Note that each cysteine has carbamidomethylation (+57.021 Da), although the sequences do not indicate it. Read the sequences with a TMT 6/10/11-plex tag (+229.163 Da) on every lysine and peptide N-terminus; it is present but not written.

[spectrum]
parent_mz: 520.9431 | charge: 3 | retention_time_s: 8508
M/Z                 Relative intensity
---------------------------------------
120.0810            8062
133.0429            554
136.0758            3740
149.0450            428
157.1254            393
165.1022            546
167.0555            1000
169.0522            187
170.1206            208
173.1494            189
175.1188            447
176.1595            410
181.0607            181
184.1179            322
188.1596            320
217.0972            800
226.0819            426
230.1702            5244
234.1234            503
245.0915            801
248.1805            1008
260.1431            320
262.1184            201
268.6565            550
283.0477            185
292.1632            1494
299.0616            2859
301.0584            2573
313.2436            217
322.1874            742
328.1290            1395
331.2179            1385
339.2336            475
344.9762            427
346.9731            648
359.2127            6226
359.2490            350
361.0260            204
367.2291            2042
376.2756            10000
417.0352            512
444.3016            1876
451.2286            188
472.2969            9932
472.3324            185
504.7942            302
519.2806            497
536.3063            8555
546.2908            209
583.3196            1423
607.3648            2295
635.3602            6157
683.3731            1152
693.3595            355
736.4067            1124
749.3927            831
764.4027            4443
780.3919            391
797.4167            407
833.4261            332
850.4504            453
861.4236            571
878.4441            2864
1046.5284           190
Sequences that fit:
#1 ELYENFCK, 0.99
PTMs: only the fixed ones
Molecular formula: C65[13C]8H111N13[15N]2O20S
Monoisotopic mass: 1559.8060 Da
Matched intensity: 75%
Source protein: Atlastin-3 (ATL3, Q6DD88)
Protein's organism: Homo sapiens
Measured neutral mass: 1559.807 Da
Residues whose order the peaks leave open: none
Assignments: immonium F (120.0810) | immonium C(cam) (133.0429) | immonium Y (136.0758) | cleaved tag (230.1702) | internal-NF-CO (234.1234) | y2-NH3^2 (260.1431) | internal-NF (262.1184) | y2^2 (268.6565) | a1 (331.2179) | b1 (359.2127) | y1-NH3 (359.2490) | y1 (376.2756) | a2 (444.3016) | b2 (472.2969) | y2-NH3 (519.2806) | y2 (536.3063) | a3 (607.3648) | b3 (635.3602) | y3 (683.3731) | a4 (736.4067) | b4 (764.4027) | y4-NH3 (780.3919) | y4 (797.4167) | a5 (850.4504) | b5-NH3 (861.4236) | b5 (878.4441)

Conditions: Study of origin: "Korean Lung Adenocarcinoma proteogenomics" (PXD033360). Source organism: Homo sapiens. Sample conditions: material: lung tissue; clinical group: never-smoker lung adenocarcinoma without EGFR or ALK alteration; extract: tryptic peptides, high-pH reversed-phase fraction, global proteome; fraction: 15. Digest: trypsin. Which instrument and fragmentation? Q Exactive and HCD.